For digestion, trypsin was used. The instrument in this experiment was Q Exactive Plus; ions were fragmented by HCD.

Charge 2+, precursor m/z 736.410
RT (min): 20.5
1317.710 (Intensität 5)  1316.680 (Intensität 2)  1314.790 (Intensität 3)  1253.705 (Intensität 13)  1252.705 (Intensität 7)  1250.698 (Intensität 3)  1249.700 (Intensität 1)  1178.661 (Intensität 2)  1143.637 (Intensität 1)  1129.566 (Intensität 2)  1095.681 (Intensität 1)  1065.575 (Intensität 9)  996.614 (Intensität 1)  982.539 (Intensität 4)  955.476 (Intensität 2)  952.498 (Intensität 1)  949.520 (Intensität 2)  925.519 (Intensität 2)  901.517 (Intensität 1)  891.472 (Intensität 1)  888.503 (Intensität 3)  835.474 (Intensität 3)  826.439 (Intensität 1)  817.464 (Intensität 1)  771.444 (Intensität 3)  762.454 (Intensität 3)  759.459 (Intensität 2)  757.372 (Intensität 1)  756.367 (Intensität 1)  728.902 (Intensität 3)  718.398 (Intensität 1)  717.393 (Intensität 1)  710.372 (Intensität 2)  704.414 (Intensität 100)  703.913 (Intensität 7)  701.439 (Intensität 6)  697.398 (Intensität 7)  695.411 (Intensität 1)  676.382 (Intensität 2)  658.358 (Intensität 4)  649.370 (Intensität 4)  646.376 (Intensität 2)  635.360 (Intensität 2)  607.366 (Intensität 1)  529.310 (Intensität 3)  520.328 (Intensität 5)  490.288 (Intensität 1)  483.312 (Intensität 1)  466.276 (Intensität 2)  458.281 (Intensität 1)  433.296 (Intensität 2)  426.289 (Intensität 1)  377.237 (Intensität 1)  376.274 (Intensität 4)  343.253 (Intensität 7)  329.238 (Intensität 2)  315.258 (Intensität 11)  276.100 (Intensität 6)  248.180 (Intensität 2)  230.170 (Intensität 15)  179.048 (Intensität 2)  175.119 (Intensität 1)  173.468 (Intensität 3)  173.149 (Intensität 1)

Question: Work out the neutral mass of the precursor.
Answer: That works out to 1470.805 Da: (m/z − 1.00728) × 2.

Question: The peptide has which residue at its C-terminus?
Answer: Lysine, K.

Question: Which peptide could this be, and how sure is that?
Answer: [+229.1629]-IM[+15.9949]GYIESGK[+229.1629] (confidence 90%)

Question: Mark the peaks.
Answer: y1 376.274 | y2 433.296 | y3 520.328 | y4 649.370 | y5 762.454 | y6 925.519 | y7 982.539 | y8 1129.566 | b1 343.253 | b2 490.288 | b4 710.372 | b6 952.498 | y8-CH4SO 1065.575 | b2-CH4SO 426.289 | b3-CH4SO 483.312 | b4-CH4SO 646.376 | b5-CH4SO 759.459 | b6-CH4SO 888.503 | a1 315.258 | precursor-CH4SO++ 704.414 | cleaved tag 230.170

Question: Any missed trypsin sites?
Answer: None were missed.

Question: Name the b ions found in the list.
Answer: b1, b2, b4 and b6.

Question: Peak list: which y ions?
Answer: y1, y2, y3, y4, y5, y6, y7 and y8.

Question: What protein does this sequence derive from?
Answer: aldehyde dehydrogenase (NAD(+)) (CTHT_0006570, G0RYG1, Chaetomium thermophilum), residues 443 to 451.